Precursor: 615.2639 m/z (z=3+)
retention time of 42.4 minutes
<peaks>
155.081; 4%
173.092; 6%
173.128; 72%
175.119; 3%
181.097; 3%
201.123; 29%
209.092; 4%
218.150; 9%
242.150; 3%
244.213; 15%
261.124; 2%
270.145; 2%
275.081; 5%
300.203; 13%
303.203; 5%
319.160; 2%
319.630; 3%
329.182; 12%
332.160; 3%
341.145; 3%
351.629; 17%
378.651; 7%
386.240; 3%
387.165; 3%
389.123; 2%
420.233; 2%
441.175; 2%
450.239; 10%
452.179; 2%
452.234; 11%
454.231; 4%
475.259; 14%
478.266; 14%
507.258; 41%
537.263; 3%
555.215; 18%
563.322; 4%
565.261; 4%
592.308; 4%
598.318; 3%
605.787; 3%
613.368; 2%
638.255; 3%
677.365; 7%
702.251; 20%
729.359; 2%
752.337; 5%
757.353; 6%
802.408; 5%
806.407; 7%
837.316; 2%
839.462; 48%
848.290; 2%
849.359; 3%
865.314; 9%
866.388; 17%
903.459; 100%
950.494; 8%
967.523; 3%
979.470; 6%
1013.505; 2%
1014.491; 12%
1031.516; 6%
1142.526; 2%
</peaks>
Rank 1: HSDTNM[Oxidation]YLNC[Carbamidomethyl]NPYAK
Posterior probability: 99%
Mods: oxidation on M6 and carbamidomethylation on C10
Molecular formula: C77H114N22O27S2
Theoretical neutral mass: 1842.7665 Da
Error: +1.8 ppm
Cleavages seen: 9 of 14
Neutral mass: 1842.770 Da
Order taken from the database: H1-T4, P12-Y13, A14-K15
Interpreted peaks:
mz,ion
218.150,y2
478.266,y4
592.308,y5
752.337,y6
866.388,y7
979.470,y8
1142.526,y9
441.175,b4
555.215,b5
702.251,b6
351.629,b6²⁺
865.314,b7
201.123,y2-NH3
849.359,y7-NH3
638.255,b6-CH4SO
848.290,b7-NH3
837.316,a7
332.160,PYA internal
389.123,NC[Carbamidomethyl]N internal

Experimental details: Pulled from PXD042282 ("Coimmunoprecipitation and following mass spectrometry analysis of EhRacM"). This sample is of Entamoeba histolytica HM-1:IMSS origin. Conditions of this sample: strain: HM-1:IMSS; material: trophozoites; genotype: empty vector (pEhEx-HA mock); treatment: DSP crosslinking; medium: BIS medium; extract: anti-HA co-immunoprecipitation eluate. Peptides were generated by digestion with trypsin. The measurements were made on Orbitrap Fusion Lumos.